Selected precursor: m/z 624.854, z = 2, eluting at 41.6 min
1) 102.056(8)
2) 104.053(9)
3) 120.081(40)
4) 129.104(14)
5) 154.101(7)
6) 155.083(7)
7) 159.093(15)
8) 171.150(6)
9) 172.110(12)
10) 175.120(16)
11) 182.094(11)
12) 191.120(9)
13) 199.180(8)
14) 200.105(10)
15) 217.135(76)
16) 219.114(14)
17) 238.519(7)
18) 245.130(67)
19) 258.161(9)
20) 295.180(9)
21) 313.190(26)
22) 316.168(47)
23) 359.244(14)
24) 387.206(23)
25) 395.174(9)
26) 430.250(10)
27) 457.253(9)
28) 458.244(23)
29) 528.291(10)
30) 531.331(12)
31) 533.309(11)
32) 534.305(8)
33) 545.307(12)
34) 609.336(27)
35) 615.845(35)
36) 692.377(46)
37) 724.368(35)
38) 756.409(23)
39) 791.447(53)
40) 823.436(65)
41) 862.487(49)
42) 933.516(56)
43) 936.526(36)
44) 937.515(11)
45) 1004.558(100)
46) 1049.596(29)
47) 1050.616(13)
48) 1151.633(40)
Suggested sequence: QALIVDFLSSR
Confidence: high
Mods: none
Elemental formula: C56H93N15O17
Cleavages seen: 6 of 10
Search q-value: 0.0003
Protein match: Methyltransferase type 11 (C3Y92_09175, A0A4P6HKD7)
Protein positions: 157-167
Interpreted peaks: 175.120 y1+, 609.336 y5+, 724.368 y6+, 823.436 y7+, 936.526 y8+, 1049.596 y9+, 200.105 b2+, 313.190 b3+, 245.130 y2-NH3+, 182.094 b2-H2O+, 295.180 b3-H2O+, 172.110 a2+, 615.845 prec-H2O++, 120.081 immonium F
Likely co-fragmented peptide: PFAAAVFADLAR [z=2] - 316.168 b3+, 359.244 y3+, 387.206 b4+, 458.244 b5+, 545.307 y5+, 692.377 y6+, 791.447 y7+, 862.487 y8+, 933.516 y9+, 1004.558 y10+, 1151.633 y11+

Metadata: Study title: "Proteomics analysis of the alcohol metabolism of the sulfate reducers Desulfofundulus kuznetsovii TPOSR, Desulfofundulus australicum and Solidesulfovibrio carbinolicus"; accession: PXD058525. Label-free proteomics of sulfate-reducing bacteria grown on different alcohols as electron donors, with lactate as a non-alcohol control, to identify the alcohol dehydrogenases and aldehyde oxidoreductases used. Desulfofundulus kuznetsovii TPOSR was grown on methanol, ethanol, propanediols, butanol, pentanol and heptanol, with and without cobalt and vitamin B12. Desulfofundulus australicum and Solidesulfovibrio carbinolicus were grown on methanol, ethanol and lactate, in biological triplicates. Sample conditions: material: cells; genotype: wild type; treatment: electron donor: methanol; dose: 20 mM; medium: sulfate basal medium with cobalt and vitamin B12; time: mid-exponential phase. Cleavage enzyme: trypsin. Instrument: Orbitrap Exploris 480; fragmentation: HCD.